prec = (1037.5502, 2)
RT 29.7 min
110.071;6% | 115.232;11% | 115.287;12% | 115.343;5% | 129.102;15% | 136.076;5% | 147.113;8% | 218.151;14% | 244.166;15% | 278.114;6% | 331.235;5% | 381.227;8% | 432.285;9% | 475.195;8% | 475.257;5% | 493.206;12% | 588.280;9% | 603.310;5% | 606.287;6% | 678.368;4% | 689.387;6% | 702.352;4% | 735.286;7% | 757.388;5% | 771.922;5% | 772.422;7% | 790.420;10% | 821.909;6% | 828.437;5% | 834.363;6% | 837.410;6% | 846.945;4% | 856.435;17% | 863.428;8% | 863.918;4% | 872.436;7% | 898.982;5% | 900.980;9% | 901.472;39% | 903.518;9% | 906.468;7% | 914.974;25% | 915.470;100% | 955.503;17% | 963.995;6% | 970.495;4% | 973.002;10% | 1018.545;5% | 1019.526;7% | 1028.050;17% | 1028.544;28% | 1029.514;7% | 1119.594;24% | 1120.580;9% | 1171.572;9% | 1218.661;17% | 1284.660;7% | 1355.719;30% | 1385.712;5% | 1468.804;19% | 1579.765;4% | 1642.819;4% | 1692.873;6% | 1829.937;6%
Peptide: YNNTILHVTDLTGAETIAK [0.99]
Modified residues: none | Chemical formula: C91H148N24O31 | Theoretical neutral mass: 2073.0742 Da | Intensity explained: 49% | Backbone bonds with an ion: 15 of 18 | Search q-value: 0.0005 | Protein's organism: Methanococcus maripaludis | Measured neutral mass: 2073.086 Da | Order not fixed by the main ion series: Y1-N2, N3-T4, G13-A14
Identified fragments:
110.071 → Imm-H
129.102 → y1-H2O
136.076 → Imm-Y
147.113 → y1
218.151 → y2
278.114 → b2
331.235 → y3
432.285 → y4
475.195 → b4-H2O
493.206 → b4
588.280 → b5-H2O
606.287 → b5
678.368 → y13²⁺
689.387 → y7
702.352 → b6-NH3
757.388 → b14²⁺
772.422 → y8-H2O
821.909 → b15²⁺
828.437 → a7
856.435 → b7
863.428 → b16-H2O²⁺
863.918 → b16-NH3²⁺
872.436 → b16²⁺
903.518 → y9
955.503 → b8
1018.545 → y10
1028.544 → p-H2O²⁺
1119.594 → y11
1171.572 → b10
1218.661 → y12
1284.660 → b11
1355.719 → y13
1385.712 → b12
1468.804 → y14
1642.819 → b15

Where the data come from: Species in the dataset: Nitratidesulfovibrio vulgaris str. Hildenborough and Methanococcus maripaludis S2. Conditions of this sample: treatment: monoculture; material: whole cells; medium: CCMA medium, anaerobic, 37 °C; time: stationary phase. Proteins were cut into peptides with trypsin. The mass spectrometer used was Orbitrap Exploris 480, with HCD as the fragmentation method.